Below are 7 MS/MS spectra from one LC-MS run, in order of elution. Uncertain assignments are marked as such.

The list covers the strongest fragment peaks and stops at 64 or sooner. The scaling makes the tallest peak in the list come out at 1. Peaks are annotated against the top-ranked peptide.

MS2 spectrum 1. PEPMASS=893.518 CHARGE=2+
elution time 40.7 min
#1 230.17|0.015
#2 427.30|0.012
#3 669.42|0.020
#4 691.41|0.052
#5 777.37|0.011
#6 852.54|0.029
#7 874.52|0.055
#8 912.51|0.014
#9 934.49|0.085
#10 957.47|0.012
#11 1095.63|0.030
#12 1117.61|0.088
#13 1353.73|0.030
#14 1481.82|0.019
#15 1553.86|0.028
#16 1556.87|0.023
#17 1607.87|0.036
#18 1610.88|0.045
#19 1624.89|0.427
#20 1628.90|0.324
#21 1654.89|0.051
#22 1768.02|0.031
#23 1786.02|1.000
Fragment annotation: 669.42 y3, 874.52 b2, 912.51 y6, 1117.61 b5, 1786.02 p
Match: [TMTpro]-K[TMTpro]DGADFAK[TMTpro] with a sodium ion in place of a proton (+21.982 Da) (unlocalised), probability 0.35

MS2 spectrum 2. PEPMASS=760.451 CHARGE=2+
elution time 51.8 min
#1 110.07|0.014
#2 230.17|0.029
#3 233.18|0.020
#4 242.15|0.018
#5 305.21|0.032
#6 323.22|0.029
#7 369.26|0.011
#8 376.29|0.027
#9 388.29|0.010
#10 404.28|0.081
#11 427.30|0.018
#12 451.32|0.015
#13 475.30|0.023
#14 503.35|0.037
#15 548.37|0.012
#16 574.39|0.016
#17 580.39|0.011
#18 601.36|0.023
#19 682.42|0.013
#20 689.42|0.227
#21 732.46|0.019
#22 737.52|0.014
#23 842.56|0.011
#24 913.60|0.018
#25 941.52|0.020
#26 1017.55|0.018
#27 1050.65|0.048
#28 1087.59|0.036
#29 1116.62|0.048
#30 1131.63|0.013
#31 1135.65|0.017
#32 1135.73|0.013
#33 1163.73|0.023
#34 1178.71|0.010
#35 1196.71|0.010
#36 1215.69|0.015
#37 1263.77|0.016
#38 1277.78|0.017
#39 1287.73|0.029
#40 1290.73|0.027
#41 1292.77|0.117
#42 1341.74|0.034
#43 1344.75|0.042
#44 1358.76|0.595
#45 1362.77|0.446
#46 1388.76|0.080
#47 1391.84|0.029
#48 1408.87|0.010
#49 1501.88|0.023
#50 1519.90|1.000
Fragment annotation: 305.21 tag ion, 376.29 a1, 404.28 b1, 451.32 y1, 503.35 b2, 941.52 b6, 1017.55 y6, 1116.62 y7, 1519.90 p
Match: [TMTpro]-VVSSIEQK[TMTpro] with a sodium ion in place of a proton (+21.982 Da); the site is not settled, probability 0.40

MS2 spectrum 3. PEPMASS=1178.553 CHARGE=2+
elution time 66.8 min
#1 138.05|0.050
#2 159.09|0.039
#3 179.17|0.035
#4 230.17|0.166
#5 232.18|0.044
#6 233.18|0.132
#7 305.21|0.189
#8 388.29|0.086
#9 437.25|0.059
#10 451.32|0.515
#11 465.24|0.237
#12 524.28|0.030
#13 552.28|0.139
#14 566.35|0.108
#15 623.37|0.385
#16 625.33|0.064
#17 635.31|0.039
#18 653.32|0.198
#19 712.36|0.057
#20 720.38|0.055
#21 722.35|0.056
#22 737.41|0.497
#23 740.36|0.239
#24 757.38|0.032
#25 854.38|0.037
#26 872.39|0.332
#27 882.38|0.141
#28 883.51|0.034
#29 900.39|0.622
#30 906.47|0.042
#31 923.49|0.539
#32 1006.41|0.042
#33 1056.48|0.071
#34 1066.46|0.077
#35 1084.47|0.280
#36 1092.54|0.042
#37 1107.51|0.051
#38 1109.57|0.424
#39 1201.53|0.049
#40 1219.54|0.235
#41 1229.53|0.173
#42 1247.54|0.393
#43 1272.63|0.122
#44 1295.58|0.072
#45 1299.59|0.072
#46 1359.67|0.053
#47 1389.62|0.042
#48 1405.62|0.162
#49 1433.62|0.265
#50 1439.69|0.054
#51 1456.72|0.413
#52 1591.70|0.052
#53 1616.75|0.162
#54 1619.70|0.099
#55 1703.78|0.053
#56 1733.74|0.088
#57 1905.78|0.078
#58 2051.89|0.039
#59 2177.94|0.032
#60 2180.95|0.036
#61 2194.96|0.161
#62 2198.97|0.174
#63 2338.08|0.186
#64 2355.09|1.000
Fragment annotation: 159.09 W immonium, 305.21 tag ion, 437.25 a1, 451.32 y1, 465.24 b1, 524.28 a2, 552.28 b2, 566.35 y2, 623.37 y3, 625.33 a3, 635.31 b3-H2O, 653.32 b3, 712.36 a4, 720.38 y4-NH3, 722.35 b4-H2O, 737.41 y4, 740.36 b4, 872.39 a5, 882.38 b5-H2O, 900.39 b5, 906.47 y5-NH3, 923.49 y5, 1056.48 a7, 1066.46 b7-H2O, 1084.47 b7, 1092.54 y6-NH3, 1109.57 y6, 1219.54 a8, 1229.53 b8-H2O, 1247.54 b8, 1272.63 y7, 1359.67 y8, 1405.62 a9, 1433.62 b9, 1439.69 y9-NH3, 1456.72 y9, 1591.70 a10, 1616.75 y10, 1619.70 b10, 1703.78 y11, 1733.74 b11, 1905.78 b13
Match: [TMTpro]-C[Carbamidomethyl]STSC[Carbamidomethyl]PSYWWNGDK[TMTpro], probability 0.99

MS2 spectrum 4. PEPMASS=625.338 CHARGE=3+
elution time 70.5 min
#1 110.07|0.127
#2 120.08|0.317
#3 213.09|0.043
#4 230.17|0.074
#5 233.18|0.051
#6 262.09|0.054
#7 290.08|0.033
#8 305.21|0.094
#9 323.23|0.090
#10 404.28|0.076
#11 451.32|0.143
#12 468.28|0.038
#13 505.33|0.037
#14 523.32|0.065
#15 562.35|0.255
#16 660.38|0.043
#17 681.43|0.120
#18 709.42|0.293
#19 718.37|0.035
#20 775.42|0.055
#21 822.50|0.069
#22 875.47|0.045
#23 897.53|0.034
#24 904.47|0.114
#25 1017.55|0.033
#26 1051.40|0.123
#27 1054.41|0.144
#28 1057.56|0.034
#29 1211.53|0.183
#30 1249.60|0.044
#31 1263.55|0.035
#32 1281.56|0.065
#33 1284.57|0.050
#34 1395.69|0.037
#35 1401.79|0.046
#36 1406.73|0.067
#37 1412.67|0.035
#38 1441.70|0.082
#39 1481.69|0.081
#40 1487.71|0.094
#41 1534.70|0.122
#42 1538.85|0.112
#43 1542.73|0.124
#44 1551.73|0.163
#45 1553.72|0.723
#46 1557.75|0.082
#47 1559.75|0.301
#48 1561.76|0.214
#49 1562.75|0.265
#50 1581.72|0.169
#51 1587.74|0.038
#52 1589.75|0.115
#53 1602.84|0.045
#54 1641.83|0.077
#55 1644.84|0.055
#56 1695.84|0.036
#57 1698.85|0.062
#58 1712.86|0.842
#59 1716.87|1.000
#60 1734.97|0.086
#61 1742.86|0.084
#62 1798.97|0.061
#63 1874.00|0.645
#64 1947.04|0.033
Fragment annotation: 305.21 tag ion, 451.32 y1, 468.28 b1, 718.37 b3, 897.53 y5, 1057.56 y6, 1211.53 b7, 1406.73 y9, 1874.00 p
Match: [TMTpro]-YSYVC[Carbamidomethyl]PDLVK[TMTpro], carrying a sodium ion in place of a proton (+21.982 Da) at an undetermined site, probability 0.40

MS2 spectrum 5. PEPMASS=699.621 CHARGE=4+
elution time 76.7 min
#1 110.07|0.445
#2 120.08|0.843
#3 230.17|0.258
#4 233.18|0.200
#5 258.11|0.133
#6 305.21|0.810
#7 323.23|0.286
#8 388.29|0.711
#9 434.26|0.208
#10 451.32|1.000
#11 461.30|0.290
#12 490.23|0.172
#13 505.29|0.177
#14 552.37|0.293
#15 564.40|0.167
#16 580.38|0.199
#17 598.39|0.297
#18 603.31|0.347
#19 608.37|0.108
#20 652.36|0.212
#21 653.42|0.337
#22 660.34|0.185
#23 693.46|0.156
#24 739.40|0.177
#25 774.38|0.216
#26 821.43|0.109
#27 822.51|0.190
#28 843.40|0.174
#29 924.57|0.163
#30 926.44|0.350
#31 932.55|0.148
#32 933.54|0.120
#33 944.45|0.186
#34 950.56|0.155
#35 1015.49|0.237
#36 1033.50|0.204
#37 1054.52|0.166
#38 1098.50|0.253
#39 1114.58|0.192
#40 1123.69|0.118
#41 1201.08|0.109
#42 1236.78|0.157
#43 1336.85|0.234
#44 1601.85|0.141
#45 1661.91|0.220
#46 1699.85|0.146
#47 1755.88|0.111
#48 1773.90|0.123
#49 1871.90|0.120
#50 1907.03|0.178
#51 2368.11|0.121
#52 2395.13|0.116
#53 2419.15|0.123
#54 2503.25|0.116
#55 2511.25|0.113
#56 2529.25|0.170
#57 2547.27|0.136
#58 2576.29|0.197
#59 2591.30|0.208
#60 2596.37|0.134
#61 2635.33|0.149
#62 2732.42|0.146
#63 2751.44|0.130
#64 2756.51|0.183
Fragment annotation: 120.08 F immonium, 305.21 tag ion, 434.26 b1, 451.32 y1, 505.29 b2, 552.37 y2, 652.36 b3, 653.42 y3, 739.40 b4, 924.57 y6, 1015.49 b13^2, 1114.58 b7, 1699.85 b9, 1871.90 b11
Match: [TMTpro]-EAFSLFDK[TMTpro]DGDGTITTK[TMTpro] + a calcium ion in place of two protons (+37.947 Da) (site open), probability 0.90

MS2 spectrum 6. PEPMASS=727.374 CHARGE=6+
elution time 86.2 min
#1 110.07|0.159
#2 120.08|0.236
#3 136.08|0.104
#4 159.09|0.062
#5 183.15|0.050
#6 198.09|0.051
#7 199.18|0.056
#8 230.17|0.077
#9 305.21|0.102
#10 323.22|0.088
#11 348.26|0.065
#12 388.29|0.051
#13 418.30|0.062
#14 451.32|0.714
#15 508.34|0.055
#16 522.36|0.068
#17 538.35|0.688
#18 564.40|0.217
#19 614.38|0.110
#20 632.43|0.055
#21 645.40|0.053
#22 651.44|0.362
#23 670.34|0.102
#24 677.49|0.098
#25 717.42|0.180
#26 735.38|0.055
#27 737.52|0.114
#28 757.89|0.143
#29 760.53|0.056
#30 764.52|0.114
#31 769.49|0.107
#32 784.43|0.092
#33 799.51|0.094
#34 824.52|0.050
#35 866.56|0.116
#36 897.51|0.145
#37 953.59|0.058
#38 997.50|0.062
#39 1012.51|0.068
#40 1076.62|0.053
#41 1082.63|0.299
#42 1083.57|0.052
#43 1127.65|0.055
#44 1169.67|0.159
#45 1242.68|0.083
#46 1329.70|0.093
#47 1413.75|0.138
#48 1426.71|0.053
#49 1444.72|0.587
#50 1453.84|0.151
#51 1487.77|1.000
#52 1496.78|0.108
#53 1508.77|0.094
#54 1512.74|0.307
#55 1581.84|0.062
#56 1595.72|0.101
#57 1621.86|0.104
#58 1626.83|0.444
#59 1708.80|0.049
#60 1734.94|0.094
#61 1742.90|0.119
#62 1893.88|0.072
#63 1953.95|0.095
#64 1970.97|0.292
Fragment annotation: 110.07 H immonium, 120.08 F immonium, 305.21 tag ion, 451.32 y1, 538.35 y2, 651.44 y3, 737.52 b1, 764.52 y4, 866.56 b2, 953.59 b3, 1082.63 b4, 1169.67 b5, 1329.70 b6, 1426.71 b7-H2O, 1444.72 b7, 1595.72 b8, 1708.80 b9, 1893.88 b11
Match: [TMTpro]-K[TMTpro]ESESC[Carbamidomethyl]DC[Trioxidation]LQGFQLTHSLGGGTGSGMGTLLISK[TMTpro], probability 0.40

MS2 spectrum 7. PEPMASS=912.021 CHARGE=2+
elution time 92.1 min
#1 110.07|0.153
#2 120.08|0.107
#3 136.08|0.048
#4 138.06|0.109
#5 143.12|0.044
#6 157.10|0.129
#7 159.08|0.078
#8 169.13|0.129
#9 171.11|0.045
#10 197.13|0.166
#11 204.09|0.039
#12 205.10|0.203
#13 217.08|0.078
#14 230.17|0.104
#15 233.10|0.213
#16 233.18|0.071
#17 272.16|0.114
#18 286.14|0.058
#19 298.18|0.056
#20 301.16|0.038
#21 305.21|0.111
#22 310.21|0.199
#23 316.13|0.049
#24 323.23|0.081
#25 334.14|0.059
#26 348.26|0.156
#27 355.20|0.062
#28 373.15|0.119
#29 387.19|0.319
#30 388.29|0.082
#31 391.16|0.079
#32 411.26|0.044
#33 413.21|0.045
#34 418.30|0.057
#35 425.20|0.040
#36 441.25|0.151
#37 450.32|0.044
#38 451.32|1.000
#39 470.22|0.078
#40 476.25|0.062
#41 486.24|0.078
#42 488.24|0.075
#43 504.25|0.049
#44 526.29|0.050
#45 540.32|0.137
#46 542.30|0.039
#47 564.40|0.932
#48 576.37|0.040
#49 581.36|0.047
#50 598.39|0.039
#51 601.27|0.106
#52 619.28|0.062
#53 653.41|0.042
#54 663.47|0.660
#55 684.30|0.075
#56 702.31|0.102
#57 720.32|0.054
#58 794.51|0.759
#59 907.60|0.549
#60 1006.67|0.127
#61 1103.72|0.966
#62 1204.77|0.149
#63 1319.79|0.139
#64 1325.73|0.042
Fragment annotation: 143.12 internal-GL-CO, 159.08 internal-TG, 169.13 internal-PV-CO, 171.11 internal-GL, 197.13 internal-PV, 205.10 a2, 217.08 internal-DT, 233.10 b2, 272.16 internal-TGL, 286.14 internal-GLD, 298.18 internal-TPV, 305.21 tag ion, 310.21 internal-PVL, 316.13 b3-H2O, 334.14 b3, 373.15 b4-H2O, 387.19 internal-TGLD, 391.16 b4, 411.26 internal-TPVL, 413.21 internal-DTPV, 441.25 internal-PVLM, 451.32 y1, 476.25 a5, 486.24 b5-H2O, 504.25 b5, 540.32 internal-PVLMV, 564.40 y2, 601.27 b6-H2O, 619.28 b6, 653.41 internal-PVLMVI, 663.47 y3, 702.31 b7-H2O, 720.32 b7, 794.51 y4, 907.60 y5, 1006.67 y6, 1103.72 y7, 1204.77 y8, 1319.79 y9
Match: TMTGLDTPVLMVIK[TMTpro], probability 0.99

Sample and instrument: Sample from Rattus norvegicus. Experimental condition: material: hippocampus; time: aged (70 weeks old at start); tmt mix: ethanol gavage and water gavage rats; fraction: 7. Peptides were generated by digestion with trypsin. Source instrument: Q Exactive HF.